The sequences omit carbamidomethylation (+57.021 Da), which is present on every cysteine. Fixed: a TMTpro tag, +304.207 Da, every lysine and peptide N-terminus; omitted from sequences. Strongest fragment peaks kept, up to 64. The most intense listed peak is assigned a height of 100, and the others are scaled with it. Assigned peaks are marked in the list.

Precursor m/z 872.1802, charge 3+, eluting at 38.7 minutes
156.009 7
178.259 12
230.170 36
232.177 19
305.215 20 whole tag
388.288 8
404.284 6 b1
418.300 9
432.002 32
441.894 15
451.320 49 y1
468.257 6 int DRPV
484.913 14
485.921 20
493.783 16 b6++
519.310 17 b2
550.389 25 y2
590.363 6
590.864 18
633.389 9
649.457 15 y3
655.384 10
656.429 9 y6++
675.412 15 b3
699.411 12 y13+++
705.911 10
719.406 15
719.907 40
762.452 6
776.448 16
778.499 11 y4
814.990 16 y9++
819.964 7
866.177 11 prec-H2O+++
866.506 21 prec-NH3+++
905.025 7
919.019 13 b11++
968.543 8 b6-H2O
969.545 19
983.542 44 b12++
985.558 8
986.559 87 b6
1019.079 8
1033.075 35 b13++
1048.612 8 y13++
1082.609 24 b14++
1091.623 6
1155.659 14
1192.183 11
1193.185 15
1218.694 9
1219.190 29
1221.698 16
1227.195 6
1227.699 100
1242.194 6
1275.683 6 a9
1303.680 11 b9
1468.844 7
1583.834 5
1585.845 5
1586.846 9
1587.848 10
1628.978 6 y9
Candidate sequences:
* VDRPVDTSETKEVVK, very high
Calculated monoisotopic mass: 2613.5159 Da | Bond coverage: 9 of 14 | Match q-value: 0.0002 | Protein: Titin (Ttn, A2ASS6) | Residues: 1970-1984 | Taxon: Mus musculus | Precursor neutral mass: 2613.519 Da | Order not fixed by the main ion series: P4-D6, T7-E9, T10-K11

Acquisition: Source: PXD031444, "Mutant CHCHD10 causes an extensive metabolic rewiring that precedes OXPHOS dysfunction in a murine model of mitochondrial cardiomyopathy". Organism: Mus musculus. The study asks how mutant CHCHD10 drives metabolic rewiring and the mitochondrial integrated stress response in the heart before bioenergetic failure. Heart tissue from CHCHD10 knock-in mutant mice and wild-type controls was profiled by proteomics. Sample conditions: material: heart. The proteins underwent trypsin digestion. Note that the data were acquired on Orbitrap Fusion Lumos with HCD fragmentation.